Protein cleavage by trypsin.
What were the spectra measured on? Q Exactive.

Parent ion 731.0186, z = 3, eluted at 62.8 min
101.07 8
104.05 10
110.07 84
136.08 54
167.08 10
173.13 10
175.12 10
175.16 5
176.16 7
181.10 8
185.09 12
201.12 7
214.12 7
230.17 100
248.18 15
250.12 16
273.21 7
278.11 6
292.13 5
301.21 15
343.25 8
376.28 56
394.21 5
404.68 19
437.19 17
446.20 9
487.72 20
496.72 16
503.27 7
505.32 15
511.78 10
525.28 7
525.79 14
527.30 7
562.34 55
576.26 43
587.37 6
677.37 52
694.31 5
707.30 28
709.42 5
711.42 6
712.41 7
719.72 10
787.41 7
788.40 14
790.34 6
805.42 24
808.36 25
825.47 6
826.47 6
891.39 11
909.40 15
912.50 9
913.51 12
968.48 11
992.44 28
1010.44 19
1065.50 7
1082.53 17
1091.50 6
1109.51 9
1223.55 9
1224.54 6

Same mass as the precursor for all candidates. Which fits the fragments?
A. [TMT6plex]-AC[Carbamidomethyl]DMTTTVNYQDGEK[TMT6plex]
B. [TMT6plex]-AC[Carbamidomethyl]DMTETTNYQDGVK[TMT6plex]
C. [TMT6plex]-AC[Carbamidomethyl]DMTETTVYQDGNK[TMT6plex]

Candidate A. Match counts for b and y ions: 15 for A, 5 for B and 5 for C.

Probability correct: 99%
Fragment ions: 230.17 whole tag | 376.28 y1 | 562.34 y3 | 136.08 immonium Y | 677.37 y4 | 576.26 b3 | 992.44 b7-H2O | 707.30 b4 | 808.36 b5 | 805.42 y5 | 1010.44 b7 | 1082.53 y7 | 250.12 NY-CO internal | 505.32 y2 | 301.21 b1 | 909.40 b6 | 788.40 y5-NH3 | 891.39 b6-H2O | 968.48 y6 | 104.05 immonium M | 173.13 TV-CO internal | 1109.51 b8 | 1223.55 b9 | 101.07 immonium Q | 1065.50 y7-NH3 | 201.12 TV internal | 273.21 a1 | 787.41 y5-H2O | 214.12 VN internal | 790.34 b5-H2O | 1091.50 b8-H2O | 278.11 NY internal | 394.21 y5-H2O++ | 292.13 YQ internal